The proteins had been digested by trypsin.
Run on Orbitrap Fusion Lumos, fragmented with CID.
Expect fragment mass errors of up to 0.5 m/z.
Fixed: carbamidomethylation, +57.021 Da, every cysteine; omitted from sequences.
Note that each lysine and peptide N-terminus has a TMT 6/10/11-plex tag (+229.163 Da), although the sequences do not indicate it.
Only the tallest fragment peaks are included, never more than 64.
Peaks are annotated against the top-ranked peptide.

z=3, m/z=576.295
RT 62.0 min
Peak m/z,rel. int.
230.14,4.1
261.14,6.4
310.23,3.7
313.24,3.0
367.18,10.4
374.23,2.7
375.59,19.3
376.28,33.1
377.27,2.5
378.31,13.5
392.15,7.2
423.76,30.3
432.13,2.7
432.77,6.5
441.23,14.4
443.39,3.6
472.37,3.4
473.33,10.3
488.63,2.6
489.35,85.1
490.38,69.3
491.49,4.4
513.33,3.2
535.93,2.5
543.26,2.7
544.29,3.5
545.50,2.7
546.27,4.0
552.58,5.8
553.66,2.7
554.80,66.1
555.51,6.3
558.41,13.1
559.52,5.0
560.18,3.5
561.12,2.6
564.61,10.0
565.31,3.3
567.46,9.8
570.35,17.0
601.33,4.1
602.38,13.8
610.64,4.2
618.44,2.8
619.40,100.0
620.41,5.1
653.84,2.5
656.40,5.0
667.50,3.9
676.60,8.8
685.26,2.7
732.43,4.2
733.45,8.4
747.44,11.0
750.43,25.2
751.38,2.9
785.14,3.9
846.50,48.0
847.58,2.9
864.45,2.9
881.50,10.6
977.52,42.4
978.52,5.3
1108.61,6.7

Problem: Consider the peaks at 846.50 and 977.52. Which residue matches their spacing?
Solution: The separation is 131.02, consistent with methionine (M) at residue mass 131.04.

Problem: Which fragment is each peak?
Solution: {"376.28": "y1 +K", "490.38": "y2 +N", "619.40": "y3 +E", "310.23": "y3(2+)", "750.43": "y4 +M", "881.50": "y5 +M", "441.23": "y5(2+)", "443.39": "b2 +VN", "747.44": "b5 +SGC", "374.23": "b5(2+)", "846.50": "b6 +V", "423.76": "b6(2+)", "977.52": "b7 +M", "489.35": "b7(2+)", "1108.61": "b8 +M", "554.80": "b8(2+)", "676.60": "b10(2+) +EN", "472.37": "y2-H2O", "473.33": "y2-NH3", "602.38": "y3-NH3", "732.43": "y4-H2O", "733.45": "y4-NH3", "864.45": "y5-NH3", "513.33": "b3-NH3", "377.27": "y1 iso1", "491.49": "y2 iso1", "620.41": "y3 iso1", "751.38": "y4 iso1", "847.58": "b6 iso1", "978.52": "b7 iso1"}

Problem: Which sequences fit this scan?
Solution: VNSGCVMMENK
Confidence: confident, 99%

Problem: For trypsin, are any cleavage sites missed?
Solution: Missed sites: 0.